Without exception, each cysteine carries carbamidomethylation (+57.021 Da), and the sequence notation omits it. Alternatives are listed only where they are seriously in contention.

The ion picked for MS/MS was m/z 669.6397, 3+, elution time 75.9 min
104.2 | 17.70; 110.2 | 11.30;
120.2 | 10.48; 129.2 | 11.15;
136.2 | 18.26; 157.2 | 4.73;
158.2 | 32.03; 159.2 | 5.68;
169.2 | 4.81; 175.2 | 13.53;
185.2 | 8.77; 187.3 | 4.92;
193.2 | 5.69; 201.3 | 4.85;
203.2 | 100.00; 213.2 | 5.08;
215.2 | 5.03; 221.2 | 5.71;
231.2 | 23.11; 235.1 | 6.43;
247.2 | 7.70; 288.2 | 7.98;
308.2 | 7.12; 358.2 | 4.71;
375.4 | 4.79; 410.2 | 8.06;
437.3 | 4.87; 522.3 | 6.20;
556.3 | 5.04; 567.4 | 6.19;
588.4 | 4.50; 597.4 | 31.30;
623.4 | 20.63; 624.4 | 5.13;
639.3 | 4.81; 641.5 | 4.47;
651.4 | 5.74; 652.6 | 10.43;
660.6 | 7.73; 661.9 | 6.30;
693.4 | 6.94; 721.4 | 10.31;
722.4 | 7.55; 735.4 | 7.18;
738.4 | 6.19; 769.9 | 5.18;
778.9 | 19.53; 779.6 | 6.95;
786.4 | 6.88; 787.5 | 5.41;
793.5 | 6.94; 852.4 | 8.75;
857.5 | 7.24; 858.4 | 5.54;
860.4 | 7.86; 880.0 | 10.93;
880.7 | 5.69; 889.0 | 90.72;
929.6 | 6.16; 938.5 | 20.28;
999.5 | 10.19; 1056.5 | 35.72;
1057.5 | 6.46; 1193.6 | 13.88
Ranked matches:
1. MVGYSFEHGFNDTFTVR [0.99]
Chemical formula: C91H127N23O27S
Cleavages seen: 15 of 16
Measured neutral mass: 2005.897 Da
Ions assigned: imm(M) = 104.2 | imm(H) = 110.2 | imm(F) = 120.2 | imm(Y) = 136.2 | y1-H2O = 157.2 | y1-NH3 = 158.2 | y1 = 175.2 | a2 = 203.2 | b2-H2O = 213.2 | b2 = 231.2 | b3 = 288.2 | y3-NH3 = 358.2 | y3 = 375.4 | y4 = 522.3 | y10++ = 597.4 | y5 = 623.4 | y5 isotope = 624.4 | y11++ = 661.9 | y6-NH3 = 721.4 | y12++ = 735.4 | y6 = 738.4 | y13-H2O++ = 769.9 | y13++ = 778.9 | a7 = 786.4 | y7 = 852.4 | y14++ = 860.4 | y15-H2O++ = 880.0 | y15++ = 889.0 | y16++ = 938.5 | y8 = 999.5 | y9 = 1056.5 | y9 isotope = 1057.5 | y10 = 1193.6

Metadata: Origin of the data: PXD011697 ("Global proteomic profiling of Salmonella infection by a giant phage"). Experimental condition: organism: Salmonella enterica serovar Typhimurium; material: cells; medium: M9CA medium with glucose. Proteolysis: trypsin. MS/MS acquired on Orbitrap Fusion Lumos. Low-resolution MS/MS; allow 0.5 m/z on fragment masses.